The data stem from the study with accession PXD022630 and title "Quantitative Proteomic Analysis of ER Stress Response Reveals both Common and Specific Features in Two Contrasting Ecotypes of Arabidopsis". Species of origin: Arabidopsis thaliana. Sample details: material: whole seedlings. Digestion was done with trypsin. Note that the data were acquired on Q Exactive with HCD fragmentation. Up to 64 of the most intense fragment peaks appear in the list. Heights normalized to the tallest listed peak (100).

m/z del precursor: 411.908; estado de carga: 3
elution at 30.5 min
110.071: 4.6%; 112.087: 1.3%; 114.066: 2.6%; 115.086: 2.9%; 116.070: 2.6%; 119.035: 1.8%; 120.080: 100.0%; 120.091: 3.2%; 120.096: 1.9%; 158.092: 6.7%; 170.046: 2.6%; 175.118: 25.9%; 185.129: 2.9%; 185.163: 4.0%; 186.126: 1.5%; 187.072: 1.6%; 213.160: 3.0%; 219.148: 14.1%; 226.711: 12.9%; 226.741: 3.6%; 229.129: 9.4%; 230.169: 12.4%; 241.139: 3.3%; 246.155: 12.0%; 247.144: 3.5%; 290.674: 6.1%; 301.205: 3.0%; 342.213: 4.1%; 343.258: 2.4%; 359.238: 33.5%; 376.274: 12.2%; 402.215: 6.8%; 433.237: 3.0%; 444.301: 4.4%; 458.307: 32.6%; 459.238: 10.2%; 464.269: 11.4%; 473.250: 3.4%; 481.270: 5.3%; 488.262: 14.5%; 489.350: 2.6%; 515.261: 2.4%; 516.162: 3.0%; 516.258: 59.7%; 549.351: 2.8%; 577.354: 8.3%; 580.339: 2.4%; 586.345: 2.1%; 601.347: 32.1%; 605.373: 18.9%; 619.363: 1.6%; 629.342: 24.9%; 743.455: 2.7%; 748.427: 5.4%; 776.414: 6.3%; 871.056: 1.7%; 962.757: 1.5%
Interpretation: [TMT6plex]-GDGGLFVLAR - 99%
Mods: a TMT 6/10/11-plex tag on the N-terminus | Protein: Probable plastid-lipid-associated protein 3, chloroplastic (PAP3, O82291) | Taxon: Arabidopsis thaliana
Peak annotations: immonium R-NH3 112.087 | immonium F 120.080 | y1-NH3 158.092 | y1 175.118 | internal LA 185.129 | internal VL-CO 185.163 | internal VL 213.160 | internal FV-CO 219.148 | y2-NH3 229.129 | cleaved tag 230.169 | y2 246.155 | internal FV 247.144 | y3-NH3 342.213 | y3 359.238 | b2 402.215 | y4 458.307 | b3 459.238 | a4 488.262 | b4 516.258 | a5 601.347 | y5 605.373 | b5 629.342 | b6 776.414